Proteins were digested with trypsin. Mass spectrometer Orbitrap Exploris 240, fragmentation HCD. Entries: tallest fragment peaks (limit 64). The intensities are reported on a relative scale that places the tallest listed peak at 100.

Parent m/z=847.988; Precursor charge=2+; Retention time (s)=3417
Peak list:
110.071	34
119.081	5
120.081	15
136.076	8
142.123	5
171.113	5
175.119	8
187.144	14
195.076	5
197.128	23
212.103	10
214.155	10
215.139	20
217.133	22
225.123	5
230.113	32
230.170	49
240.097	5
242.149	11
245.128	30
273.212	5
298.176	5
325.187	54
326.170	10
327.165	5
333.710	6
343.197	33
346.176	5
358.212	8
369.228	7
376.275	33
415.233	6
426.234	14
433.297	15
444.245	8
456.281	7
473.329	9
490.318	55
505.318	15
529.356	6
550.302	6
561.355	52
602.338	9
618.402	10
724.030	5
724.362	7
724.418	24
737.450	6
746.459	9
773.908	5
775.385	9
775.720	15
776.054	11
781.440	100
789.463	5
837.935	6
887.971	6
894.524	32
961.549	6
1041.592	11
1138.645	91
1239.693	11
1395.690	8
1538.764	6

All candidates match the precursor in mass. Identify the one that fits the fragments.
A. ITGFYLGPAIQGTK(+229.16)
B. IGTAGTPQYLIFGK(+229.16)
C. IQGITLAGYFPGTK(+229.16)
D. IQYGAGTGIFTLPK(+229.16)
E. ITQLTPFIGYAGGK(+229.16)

E, peptide ITQLTPFIGYAGGK(+229.16).

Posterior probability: 99%
Labelled peaks: 120.081 -> imm. F | 136.076 -> imm. Y | 171.113 -> IG internal | 187.144 -> a2 | 197.128 -> b2-H2O | 212.103 -> TQ-H2O internal | 214.155 -> QL-CO internal | 215.139 -> b2 | 217.133 -> PF-CO internal | 230.113 -> TQ internal | 230.170 -> cleaved tag | 242.149 -> QL internal | 245.128 -> PF internal | 325.187 -> b3-H2O | 326.170 -> b3-NH3 | 343.197 -> b3 | 346.176 -> TPF internal | 358.212 -> PFI internal | 376.275 -> y1 | 415.233 -> PFIG internal | 433.297 -> y2 | 444.245 -> TQLT internal | 456.281 -> b4 | 490.318 -> y3 | 561.355 -> y4 | 724.418 -> y5 | 781.440 -> y6 | 894.524 -> y7 | 1041.592 -> y8 | 1138.645 -> y9 | 1239.693 -> y10